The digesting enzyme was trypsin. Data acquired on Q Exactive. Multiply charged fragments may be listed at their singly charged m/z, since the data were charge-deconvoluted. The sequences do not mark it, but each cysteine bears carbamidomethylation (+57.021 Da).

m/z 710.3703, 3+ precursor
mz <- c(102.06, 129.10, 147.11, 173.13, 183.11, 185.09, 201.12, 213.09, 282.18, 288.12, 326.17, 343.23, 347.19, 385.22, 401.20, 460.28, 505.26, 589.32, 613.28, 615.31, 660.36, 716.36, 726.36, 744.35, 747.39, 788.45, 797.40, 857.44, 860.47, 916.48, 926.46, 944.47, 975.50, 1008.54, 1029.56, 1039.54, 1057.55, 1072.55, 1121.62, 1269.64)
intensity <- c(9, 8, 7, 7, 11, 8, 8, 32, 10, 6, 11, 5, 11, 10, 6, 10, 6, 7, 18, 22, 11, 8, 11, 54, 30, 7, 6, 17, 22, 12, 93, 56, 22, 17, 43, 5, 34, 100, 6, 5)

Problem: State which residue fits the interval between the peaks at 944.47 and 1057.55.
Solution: Between the peaks lies a gap of 113.08, matching leucine or isoleucine (L/I), for which the residue mass is 113.08.

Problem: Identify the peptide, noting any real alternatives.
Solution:
- RLDTEELSLPDISAEIAEK - 99%

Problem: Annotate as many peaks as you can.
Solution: y10+ 1072.55, b8-H2O+ 926.46, b8+ 944.47, b6+ 744.35, a9+ 1029.56, b9+ 1057.55, internal PD 213.09, y7+ 747.39, b5+ 615.31, y8+ 860.47, y9+ 975.50, internal PDISAE 613.28, b7+ 857.44, a8+ 916.48, y3+ 347.19, internal LS-H2O 183.11, internal LPD 326.17, y6+ 660.36, y4+ 460.28, b3+ 385.22, Imm-E 102.06, internal PD-CO 185.09, y1-H2O+ 129.10, internal LS 201.12, a6+ 716.36, y1+ 147.11, y5+ 589.32, internal LS-CO 173.13, internal SAE 288.12, internal ISAE 401.20, b11+ 1269.64, b9-H2O+ 1039.54